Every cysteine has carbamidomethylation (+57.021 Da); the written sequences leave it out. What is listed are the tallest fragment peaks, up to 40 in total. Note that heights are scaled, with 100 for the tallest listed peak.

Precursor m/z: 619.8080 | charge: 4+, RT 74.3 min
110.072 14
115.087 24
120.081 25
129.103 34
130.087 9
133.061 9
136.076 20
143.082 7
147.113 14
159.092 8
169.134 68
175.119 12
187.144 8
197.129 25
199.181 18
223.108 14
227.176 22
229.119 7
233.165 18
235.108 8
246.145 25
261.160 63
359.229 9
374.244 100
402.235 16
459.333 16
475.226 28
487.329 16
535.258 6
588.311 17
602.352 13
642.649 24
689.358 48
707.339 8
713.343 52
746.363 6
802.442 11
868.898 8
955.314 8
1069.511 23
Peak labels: y17+++ (713.34), y1-H2O (129.10), immonium F (120.08), a1 (115.09), y15+++ (642.65), y17++ (1069.51), immonium Y (136.08), y4 (402.24), immonium H (110.07), y1 (147.11), y1-NH3 (130.09), b1 (143.08), y18+++ (746.36), y17++++ (535.26)
What it could be:
  [+43.0058]-VPVPDERFDFLCQYHKPASK [good, 90%]
PTMs: carbamylation on the N-terminus
Share of listed intensity explained: 32%
Cleavages seen: 6 of 19
Protein: Obg-like ATPase 1 (OLA1, Q9NTK5)
Location: 64-83
Protein's organism: Homo sapiens
Precursor neutral mass: 2475.203 Da
Order not fixed by the main ion series: P4-D5, E6-K16, P17-S19

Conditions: The sample was taken from Homo sapiens. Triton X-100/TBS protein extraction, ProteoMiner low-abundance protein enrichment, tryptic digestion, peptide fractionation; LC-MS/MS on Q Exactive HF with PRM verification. Recorded for this sample: material: bladder tissue; method: LC-MS/MS, Q Exactive HF. Proteins were digested with trypsin. Fragment ions were generated by HCD.